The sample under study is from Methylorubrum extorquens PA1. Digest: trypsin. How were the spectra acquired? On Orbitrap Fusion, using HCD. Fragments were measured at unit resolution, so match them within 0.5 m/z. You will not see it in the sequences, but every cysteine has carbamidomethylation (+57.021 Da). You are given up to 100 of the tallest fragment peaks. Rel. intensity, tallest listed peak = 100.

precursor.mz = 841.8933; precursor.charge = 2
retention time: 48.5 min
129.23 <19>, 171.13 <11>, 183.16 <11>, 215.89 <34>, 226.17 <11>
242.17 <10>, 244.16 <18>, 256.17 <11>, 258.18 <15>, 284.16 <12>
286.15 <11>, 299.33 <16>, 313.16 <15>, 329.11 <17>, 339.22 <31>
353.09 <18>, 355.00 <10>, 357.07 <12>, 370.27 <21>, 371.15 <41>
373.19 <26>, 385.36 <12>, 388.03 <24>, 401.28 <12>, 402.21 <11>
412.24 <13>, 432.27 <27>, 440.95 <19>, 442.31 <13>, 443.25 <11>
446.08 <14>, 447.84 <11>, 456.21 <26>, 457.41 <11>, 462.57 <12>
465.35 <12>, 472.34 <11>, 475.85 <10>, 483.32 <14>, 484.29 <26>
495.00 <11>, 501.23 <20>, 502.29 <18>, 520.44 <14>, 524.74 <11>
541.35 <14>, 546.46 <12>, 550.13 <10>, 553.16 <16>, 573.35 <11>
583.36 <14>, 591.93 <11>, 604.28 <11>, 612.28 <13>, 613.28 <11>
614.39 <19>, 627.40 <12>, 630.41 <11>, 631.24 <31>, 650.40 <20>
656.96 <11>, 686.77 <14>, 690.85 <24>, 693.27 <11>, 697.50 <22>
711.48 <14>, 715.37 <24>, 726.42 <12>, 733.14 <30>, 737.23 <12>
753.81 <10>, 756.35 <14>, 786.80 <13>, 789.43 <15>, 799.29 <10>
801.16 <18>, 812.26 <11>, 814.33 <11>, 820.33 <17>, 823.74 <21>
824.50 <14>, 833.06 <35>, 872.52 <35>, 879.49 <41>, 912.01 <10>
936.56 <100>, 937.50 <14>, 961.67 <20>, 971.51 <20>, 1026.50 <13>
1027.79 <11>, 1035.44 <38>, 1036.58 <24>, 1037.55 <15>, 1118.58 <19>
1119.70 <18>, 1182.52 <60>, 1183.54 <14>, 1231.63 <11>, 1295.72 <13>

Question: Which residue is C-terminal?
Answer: Arginine, written R.

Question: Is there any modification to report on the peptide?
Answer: Yes. The peptide carries the following: oxidation on M12.

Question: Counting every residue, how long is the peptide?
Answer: Number of residues: 17.

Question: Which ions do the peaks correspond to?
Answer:
m/z 215.89: b2
m/z 286.15: y2-H2O
m/z 370.27: b4-H2O
m/z 371.15: b4-NH3
m/z 388.03: b4
m/z 432.27: y4
m/z 483.32: b5-H2O
m/z 484.29: b5-NH3
m/z 501.23: b5
m/z 591.93: y12 2+
m/z 630.41: b6-H2O
m/z 631.24: b6-NH3
m/z 650.40: y6
m/z 833.06: precursor-H2O 2+
m/z 879.49: y9
m/z 936.56: y10
m/z 937.50: y10 iso1
m/z 1035.44: y11
m/z 1036.58: y11 iso1
m/z 1182.52: y12
m/z 1183.54: y12 iso1
m/z 1295.72: y13

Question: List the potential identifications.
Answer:
1) QSTAIFVGGGDM[Oxidation]AAGER: 99%

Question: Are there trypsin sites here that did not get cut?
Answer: Missed sites: 0.

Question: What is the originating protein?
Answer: Methylenetetrahydrofolate dehydrogenase (mtdA, A0A1P8QVR4), residues 59 to 75 (other genes whose proteins hold it: 1).

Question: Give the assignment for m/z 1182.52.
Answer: The ion at m/z 1182.52 is y12, corresponding to the last 12 residues (FVGGGDMAAGER), charge 1+.